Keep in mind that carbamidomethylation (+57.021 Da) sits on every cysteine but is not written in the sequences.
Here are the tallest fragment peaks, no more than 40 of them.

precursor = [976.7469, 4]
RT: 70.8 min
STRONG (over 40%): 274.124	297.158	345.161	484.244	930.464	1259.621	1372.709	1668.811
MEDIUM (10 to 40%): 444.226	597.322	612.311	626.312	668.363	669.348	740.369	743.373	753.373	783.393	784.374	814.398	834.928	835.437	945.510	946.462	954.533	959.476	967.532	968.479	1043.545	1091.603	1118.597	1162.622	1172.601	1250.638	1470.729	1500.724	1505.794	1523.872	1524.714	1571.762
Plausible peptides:
  (+43.01)-VMAVDALASSHPLSTPASEINTPAQISELFDAISYSK (confidence 35%)
  other (confidence 65%)
Neutral mass: 3902.958 Da
Peak assignments: {"y11": 1259.621, "b2": 274.124, "y4": 484.244, "b3": 345.161, "internal-PAQ": 297.158, "y8": 930.464, "y12": 1372.709, "y9": 1043.545, "y7": 783.393, "y15^2+ isotope": 835.437, "y10": 1172.601, "y15^2+": 834.928, "y6": 668.363, "b7": 743.373, "y5": 597.322, "b4": 444.226, "b15-H2O^2+": 753.373}

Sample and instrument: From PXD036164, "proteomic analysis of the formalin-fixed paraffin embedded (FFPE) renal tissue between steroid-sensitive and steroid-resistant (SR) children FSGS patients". The material is from Homo sapiens. Experimental condition: material: kidney biopsy, formalin-fixed paraffin-embedded; clinical group: focal segmental glomerulosclerosis (children). Proteolysis was carried out with trypsin. How were the spectra acquired? On Q Exactive HF, using HCD.